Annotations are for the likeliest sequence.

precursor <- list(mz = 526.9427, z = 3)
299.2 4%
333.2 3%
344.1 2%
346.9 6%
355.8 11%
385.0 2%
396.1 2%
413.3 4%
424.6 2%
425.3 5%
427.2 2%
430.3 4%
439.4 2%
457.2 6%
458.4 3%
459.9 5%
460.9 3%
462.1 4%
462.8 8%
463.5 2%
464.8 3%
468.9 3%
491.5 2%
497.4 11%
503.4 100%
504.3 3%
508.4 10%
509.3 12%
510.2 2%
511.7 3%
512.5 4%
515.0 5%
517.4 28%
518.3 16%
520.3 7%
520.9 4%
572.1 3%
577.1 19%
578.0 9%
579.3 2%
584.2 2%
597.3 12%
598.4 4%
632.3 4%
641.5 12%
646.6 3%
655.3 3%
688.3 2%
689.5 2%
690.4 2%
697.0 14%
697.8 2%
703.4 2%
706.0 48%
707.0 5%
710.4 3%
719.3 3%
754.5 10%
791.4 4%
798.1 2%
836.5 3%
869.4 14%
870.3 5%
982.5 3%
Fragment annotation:
ion	m/z
y6++	355.8
y7++	413.3
y3	425.3
b4	427.2
y8++	462.8
y13+++	503.4
y4-H2O	508.4
y4-NH3	509.3
y4-NH3 13C	510.2
y10++	577.1
y5-H2O	579.3
y5	597.3
y5 13C	598.4
y11++	641.5
b6	655.3
y12-H2O++	697.0
y12++	706.0
y6	710.4
y13++ or b7	754.5
b8	869.4
b8 13C	870.3
b9	982.5
What it could be:
* APEELDVDIATHIR (near certain)
Modified residues: none; Mass error: +0.8 ppm; Backbone bonds with an ion: 9 of 13; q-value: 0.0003; Protein match: Uncharacterized protein (KP509_01G055000, A0A8T2VD55); Organism: Ceratopteris richardii; Observed mass: 1577.806 Da

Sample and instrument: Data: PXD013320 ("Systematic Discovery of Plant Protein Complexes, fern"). The sample material stems from Ceratopteris richardii. Sample details: run type: fraction series; material: frond extract; extract: native extract, size exclusion chromatography. The proteins underwent trypsin digestion. Spectra from Orbitrap Fusion. Expect fragment mass errors of up to 0.5 m/z.